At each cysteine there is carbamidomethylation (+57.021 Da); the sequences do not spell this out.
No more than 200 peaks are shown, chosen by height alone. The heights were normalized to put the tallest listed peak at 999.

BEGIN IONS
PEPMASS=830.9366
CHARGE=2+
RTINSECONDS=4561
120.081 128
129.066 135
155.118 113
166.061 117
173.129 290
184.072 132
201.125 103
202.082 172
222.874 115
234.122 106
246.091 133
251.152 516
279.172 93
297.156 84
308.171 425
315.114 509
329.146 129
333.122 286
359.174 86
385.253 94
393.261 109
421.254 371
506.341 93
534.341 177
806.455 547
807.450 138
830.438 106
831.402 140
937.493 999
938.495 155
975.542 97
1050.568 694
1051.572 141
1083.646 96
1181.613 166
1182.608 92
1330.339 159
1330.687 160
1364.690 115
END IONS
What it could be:
- LHGLIGTNMIMNSIF (confident, 99%)
Formula: C74H121N19O20S2
Theoretical neutral mass: 1659.8477 Da
Precursor error: +6.6 ppm
Intensity explained: 78%
Bond coverage: 9 of 14
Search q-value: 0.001
Precursor neutral mass: 1659.859 Da
Fragment matches: y2 = 279.172, b2 = 251.152, b3 = 308.171, b4 = 421.254, b5 = 534.341, b8 = 806.455, b9 = 937.493, b10 = 1050.568, b11 = 1181.613, b13-H2O = 1364.690, a4 = 393.261, a5 = 506.341, int(SI-CO) = 173.129, int(NS-H2O) = 184.072, int(SI) = 201.125, int(NS) = 202.082, int(NM) = 246.091, int(MNS-H2O) = 315.114, int(MNS) = 333.122, int(NMI) = 359.174, Imm-F = 120.081, b9 isotope = 938.495, b10 isotope = 1051.572, b11 isotope = 1182.608

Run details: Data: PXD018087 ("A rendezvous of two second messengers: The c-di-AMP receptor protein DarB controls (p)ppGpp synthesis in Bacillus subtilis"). Material from Bacillus subtilis subsp. subtilis str. 168 was analysed. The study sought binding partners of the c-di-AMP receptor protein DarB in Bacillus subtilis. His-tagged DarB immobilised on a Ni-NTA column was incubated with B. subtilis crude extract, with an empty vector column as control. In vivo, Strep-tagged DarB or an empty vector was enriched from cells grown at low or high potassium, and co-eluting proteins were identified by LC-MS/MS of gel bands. Digestion of the proteins employed trypsin. Fragmentation: HCD.